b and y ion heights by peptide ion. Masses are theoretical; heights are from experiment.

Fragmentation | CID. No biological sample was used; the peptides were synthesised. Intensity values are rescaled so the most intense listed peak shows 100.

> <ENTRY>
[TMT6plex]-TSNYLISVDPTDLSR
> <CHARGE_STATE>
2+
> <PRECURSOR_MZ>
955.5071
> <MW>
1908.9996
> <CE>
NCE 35
#M/Z	Height	assignment
688.36	2	y6
689.86	22	y12²⁺
695.36	10	b4
803.39	5	y7
808.44	17	b5
902.46	2	y8
921.52	22	b6
989.49	11	y9
1008.56	5	b7
1102.57	6	y10
1107.62	4	b8
1215.66	5	y11
1222.65	100	b9
1378.72	2	y12
1492.76	1	y13
1535.78	10	b12
1579.80	2	y14
1735.90	1	b14

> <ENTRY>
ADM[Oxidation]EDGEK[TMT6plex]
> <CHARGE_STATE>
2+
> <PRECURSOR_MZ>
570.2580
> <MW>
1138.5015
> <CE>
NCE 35
#M/Z	Height	assignment
334.11	13	b3
376.28	100	y1
463.15	16	b4
477.23	60	y6²⁺
505.32	18	y2
534.74	11	y7²⁺
578.18	12	b5
635.20	8	b6
677.37	46	y4
764.24	40	b7
806.41	31	y5

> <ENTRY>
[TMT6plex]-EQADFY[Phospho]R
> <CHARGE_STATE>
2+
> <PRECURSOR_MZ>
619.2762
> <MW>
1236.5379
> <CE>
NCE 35
#M/Z	Height	assignment
175.12	1	y1
359.21	14	b1
418.15	2	y2
487.27	13	b2
558.31	9	b3
565.22	85	y3
673.34	100	b4
680.24	6	y4
751.28	9	y5
820.40	18	b5
1063.43	12	b6

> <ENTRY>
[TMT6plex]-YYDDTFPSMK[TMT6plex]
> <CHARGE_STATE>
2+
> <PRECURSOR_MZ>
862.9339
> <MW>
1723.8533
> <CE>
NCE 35
#M/Z	Height	assignment
376.28	21	y1
393.23	17	b1
507.32	10	y2
556.30	14	b2
585.29	17	y8²⁺
594.35	7	y3
671.32	83	b3
691.40	100	y4
786.35	97	b4
838.47	21	y5
887.40	17	b5
939.52	76	y6
1034.47	38	b6
1054.54	62	y7
1169.57	14	y8
1218.55	3	b8
1332.63	21	y9
1349.59	7	b9

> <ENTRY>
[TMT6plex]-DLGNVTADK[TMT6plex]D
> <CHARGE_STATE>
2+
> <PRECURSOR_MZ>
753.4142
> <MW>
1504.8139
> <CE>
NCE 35
#M/Z	Height	assignment
345.20	27	b1
458.28	15	b2
491.30	86	y2
515.30	15	b3
524.78	2	y8²⁺
581.32	4	y9²⁺
606.33	19	y3
629.35	43	b4
677.37	31	y4
686.90	100	b9²⁺
728.41	28	b5
778.41	28	y5
829.46	11	b6
877.48	15	y6
900.50	7	b7
991.53	8	y7
1015.53	93	b8
1048.55	23	y8
1161.63	22	y9

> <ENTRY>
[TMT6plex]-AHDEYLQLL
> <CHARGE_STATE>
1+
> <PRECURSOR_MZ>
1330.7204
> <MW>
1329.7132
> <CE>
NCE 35
#M/Z	Height	assignment
438.27	3	b2
553.29	28	b3
682.34	18	b4
845.40	34	b5
958.48	44	b6
1030.52	8	y8
1086.54	100	b7
1199.63	89	b8

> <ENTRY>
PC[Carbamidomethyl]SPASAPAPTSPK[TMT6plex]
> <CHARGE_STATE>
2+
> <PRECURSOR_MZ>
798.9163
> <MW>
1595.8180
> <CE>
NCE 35
#M/Z	Height	assignment
258.09	3	b2
345.12	7	b3
376.28	7	y1
463.78	5	y7²⁺
473.33	17	y2
499.30	2	y8²⁺
513.21	7	b5
542.81	3	y9²⁺
560.36	8	y3
600.24	5	b6
626.86	8	y11²⁺
661.41	8	y4
670.37	2	y12²⁺
671.28	33	b7
750.39	9	y13²⁺
758.46	44	y5
768.33	14	b8
829.50	4	y6
839.37	6	b9
926.55	100	y7
997.59	13	y8
1037.47	1	b11
1084.62	6	y9
1124.50	2	b12
1252.71	4	y11
1339.74	2	y12